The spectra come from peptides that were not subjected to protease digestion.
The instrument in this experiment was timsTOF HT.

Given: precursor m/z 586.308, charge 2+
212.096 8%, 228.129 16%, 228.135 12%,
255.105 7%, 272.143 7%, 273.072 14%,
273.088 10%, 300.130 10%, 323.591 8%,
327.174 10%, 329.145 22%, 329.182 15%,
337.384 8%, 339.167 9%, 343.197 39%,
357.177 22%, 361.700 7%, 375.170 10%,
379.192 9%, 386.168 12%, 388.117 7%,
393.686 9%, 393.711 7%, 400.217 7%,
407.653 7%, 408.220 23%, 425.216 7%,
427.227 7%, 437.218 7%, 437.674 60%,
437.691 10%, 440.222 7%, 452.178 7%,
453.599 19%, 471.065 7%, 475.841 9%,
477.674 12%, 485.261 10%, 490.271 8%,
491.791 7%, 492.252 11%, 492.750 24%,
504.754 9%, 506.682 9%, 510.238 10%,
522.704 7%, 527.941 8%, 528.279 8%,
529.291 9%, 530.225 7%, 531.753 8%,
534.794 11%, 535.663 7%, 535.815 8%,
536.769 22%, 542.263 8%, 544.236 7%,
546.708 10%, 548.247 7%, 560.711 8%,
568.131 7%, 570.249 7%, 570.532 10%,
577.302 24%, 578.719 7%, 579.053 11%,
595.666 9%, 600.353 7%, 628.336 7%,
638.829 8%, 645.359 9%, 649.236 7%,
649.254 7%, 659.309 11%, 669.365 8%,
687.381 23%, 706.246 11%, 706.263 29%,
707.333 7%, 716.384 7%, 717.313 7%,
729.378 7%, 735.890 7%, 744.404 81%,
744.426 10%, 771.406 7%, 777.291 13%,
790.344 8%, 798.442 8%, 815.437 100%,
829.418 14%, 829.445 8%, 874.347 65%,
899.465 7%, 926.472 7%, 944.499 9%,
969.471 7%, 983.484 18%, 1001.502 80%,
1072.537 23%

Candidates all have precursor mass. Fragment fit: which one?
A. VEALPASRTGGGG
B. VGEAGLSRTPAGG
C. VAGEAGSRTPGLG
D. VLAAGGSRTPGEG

Answer: C, VAGEAGSRTPGLG.

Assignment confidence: 99%
Explained peaks:
y9: 815.437
y8: 744.404
y11: 1001.502
y4: 343.197
precursor-H2O(2+): 577.302
y11-NH3(2+): 492.750
y7: 687.381
y12: 1072.537
y9(2+): 408.220
y12(2+): 536.769
int AGEA: 329.145
b4: 357.177
b11: 983.484
a4: 329.182
b9: 829.418
b3: 228.135
b11(2+): 492.252
b4-H2O: 339.167
y7-H2O: 669.365
y6: 600.353
b10: 926.472